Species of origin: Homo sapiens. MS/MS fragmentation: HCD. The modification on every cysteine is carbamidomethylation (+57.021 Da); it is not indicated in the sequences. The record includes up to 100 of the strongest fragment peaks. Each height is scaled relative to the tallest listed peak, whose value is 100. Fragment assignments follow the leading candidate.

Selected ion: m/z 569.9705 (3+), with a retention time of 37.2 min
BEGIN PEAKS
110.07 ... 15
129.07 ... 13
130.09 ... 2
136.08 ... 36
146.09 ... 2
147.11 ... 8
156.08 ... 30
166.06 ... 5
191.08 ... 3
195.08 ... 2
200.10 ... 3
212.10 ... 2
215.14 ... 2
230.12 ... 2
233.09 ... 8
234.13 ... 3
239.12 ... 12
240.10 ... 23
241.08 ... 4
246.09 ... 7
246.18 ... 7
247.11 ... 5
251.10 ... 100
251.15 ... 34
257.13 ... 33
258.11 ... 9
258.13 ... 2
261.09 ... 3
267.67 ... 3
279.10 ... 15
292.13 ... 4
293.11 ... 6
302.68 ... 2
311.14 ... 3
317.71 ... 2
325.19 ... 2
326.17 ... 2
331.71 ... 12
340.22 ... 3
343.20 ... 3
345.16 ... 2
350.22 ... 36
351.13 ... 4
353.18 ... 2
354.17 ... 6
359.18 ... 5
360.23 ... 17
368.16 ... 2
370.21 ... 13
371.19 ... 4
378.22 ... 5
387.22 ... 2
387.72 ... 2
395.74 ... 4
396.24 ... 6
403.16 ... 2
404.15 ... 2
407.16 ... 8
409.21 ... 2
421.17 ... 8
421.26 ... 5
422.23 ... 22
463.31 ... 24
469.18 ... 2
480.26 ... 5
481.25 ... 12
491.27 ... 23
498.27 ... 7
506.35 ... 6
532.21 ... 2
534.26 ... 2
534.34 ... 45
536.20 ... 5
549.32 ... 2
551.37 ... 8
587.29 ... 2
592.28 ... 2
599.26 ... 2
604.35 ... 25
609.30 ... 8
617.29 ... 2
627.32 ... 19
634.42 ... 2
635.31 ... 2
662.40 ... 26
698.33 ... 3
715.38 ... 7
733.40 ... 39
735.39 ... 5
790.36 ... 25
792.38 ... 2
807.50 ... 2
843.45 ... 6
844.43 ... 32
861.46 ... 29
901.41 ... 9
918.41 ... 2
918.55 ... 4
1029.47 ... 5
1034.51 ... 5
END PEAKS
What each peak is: y1+ +H = 156.08; y2+ +T = 257.13; y2++ = 129.07; y3+ +L = 370.21; y4+ +Q = 498.27; y5+ +E = 627.32; b2+ +LH = 251.15; b3+ +V = 350.22; b4+ +L = 463.31; b5+ +A = 534.34; b5++ = 267.67; b6+ +Q = 662.40; b6++ = 331.71; b7++ +Q = 395.74; y2-H2O+ = 239.12; y4-H2O+ = 480.26; y4-NH3+ = 481.25; y5-H2O+ = 609.30; y7-NH3+ = 901.41; y8-NH3+ = 1029.47; b7-NH3++ = 387.22; a5+ = 506.35; internal AQ = 200.10; internal LT = 215.14; internal EQ-CO = 230.12; internal EQ-H2O = 240.10; internal EQ = 258.11; internal QY = 292.13; internal YE = 293.11; internal QLT = 343.20; internal QYE-H2O = 403.16; internal QYE = 421.17; internal HVLA = 421.26; internal YEQL = 534.26; Imm-H = 110.07; Imm-Y = 136.08
Assignment: LHVLAQQQYEQLTH
Estimated confidence: near certain, 99%
Lower-ranked matches: none
Calculated monoisotopic mass: 1706.8740 Da
Bonds covered: 11 of 13
Source protein: Putative methyltransferase NSUN7 (NSUN7, Q8NE18)
Order not fixed by the main ion series: L1-H2, Q8-Y9